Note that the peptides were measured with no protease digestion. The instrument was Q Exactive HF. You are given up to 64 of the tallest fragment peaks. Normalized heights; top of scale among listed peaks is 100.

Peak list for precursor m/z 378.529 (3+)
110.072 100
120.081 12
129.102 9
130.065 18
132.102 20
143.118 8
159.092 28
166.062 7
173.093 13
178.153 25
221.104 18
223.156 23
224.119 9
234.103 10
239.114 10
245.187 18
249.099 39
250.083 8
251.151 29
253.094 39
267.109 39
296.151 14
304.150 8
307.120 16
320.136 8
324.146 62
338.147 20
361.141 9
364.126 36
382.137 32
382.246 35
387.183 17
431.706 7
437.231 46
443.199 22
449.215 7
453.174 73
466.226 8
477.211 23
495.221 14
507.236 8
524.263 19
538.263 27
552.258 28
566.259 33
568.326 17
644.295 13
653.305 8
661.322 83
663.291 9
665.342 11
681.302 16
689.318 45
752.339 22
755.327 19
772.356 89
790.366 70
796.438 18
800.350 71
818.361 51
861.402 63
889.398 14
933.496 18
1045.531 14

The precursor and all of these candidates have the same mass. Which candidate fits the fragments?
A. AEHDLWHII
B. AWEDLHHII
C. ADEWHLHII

AEHDLWHII (A).

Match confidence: very strong, 99%
Matched peaks:
| m/z | ion |
|---|---|
| 110.072 | immonium H |
| 132.102 | y1 |
| 159.092 | immonium W |
| 173.093 | a2 |
| 245.187 | y2 |
| 320.136 | b3-H2O |
| 338.147 | b3 |
| 364.126 | internal EHD-H2O |
| 382.137 | internal EHD |
| 382.246 | y3 |
| 437.231 | internal LWH |
| 453.174 | b4 |
| 495.221 | internal EHDL |
| 538.263 | a5 |
| 552.258 | internal HDLW |
| 566.259 | b5 |
| 568.326 | y4 |
| 752.339 | b6 |
| 796.438 | y6 |
| 861.402 | a7 |
| 889.398 | b7 |
| 933.496 | y7 |